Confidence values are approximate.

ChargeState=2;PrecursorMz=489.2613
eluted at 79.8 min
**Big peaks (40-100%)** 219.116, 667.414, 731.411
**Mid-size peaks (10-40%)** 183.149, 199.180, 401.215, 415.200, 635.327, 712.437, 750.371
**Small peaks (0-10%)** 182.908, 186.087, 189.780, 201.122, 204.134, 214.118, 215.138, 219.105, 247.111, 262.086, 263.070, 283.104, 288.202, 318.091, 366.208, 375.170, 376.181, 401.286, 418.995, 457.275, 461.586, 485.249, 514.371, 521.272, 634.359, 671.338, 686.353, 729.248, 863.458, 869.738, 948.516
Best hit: M[Oxidation]VPLGM[Oxidation]LGK (99%)
PTMs: oxidation on M1 and oxidation on M6 | Elemental formula: C42H76N10O12S2 | Precursor mass error: -0.5 ppm | Share of listed intensity explained: 51% | Backbone bonds with an ion: 4 of 8 | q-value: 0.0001 | Organism: Chlorobaculum tepidum
Explained peaks:
| m/z | ion |
|---|---|
| 219.12 | a2 |
| 667.41 | y7-CH4SO |
| 731.41 | y7 |
| 415.20 | int. PLGM[Oxidation] |
| 457.28 | y5-CH4SO |
| 634.36 | y6 |
| 247.11 | b2 |
| 366.21 | y7^2 |
| 521.27 | y5 |
| 375.17 | int. GM[Oxidation]LG |
| 204.13 | y2 |

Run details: This one is from Chlorobaculum tepidum TLS. Label-free proteomics of the green sulfur bacterium Chlorobaculum tepidum at different metabolic states: sulfur production (10 h), start (20 h) and end (40 h) of sulfur consumption after incubation. Whole cell lysates and purified extracellular sulfur globules were analysed. Recorded for this sample: material: whole cell lysate; time: 40 hours post incubation. The protease used was trypsin. The spectra were recorded with HCD fragmentation.